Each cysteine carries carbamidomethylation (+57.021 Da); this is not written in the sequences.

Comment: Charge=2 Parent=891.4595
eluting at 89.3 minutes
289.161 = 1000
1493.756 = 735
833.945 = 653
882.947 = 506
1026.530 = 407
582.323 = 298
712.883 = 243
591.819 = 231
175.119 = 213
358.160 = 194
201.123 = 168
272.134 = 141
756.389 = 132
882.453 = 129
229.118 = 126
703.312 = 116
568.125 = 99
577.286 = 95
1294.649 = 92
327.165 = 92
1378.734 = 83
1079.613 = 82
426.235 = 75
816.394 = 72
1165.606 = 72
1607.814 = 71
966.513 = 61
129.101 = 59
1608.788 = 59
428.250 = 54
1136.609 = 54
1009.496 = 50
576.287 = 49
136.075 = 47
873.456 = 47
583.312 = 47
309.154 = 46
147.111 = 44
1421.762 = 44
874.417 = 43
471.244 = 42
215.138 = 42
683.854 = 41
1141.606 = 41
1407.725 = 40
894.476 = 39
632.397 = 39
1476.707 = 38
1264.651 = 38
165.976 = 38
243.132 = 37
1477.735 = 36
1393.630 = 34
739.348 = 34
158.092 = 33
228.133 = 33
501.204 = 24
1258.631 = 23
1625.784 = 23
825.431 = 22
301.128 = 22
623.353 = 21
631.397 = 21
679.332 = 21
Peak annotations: 175.119 [y1], 289.161 [y2], 703.312 [y6], 816.394 [y7], 1026.530 [y9], 591.819 [y10(2+)], 712.883 [y12(2+)], 833.945 [y14(2+)], 229.118 [b2], 358.160 [b3], 471.244 [b4], 756.389 [b6], 1079.613 [b9], 1378.734 [b12], 1493.756 [b13], 158.092 [y1-NH3], 272.134 [y2-NH3], 501.204 [y4-NH3], 1009.496 [y9-NH3], 1165.606 [y10-NH3], 583.312 [y10-NH3(2+)], 1294.649 [y11-NH3], 1407.725 [y12-NH3], 825.431 [y14-NH3(2+)], 201.123 [a2], 882.453 [precursor-H2O(2+)], 882.947 [precursor-NH3(2+)], 215.138 [internal-LE-CO], 243.132 [internal-LE], 623.353 [internal-PILGQN]
Proposed peptide: DLEIERPILGQNDNR - 99%
Formula: C74H124N24O27 | Calculated monoisotopic mass: 1780.9068 Da | Bond coverage: 11 of 14 | From protein: Protein NDRG3 (Ndrg3, Q9QYF9) | Organism: Mus musculus | Order taken from the database: P7-I8, G10-N12

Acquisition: Sampled organism(s): Mus musculus. Experimental condition: genotype: wild type. Digest: trypsin. MS/MS on Q Exactive Plus, fragmentation by HCD.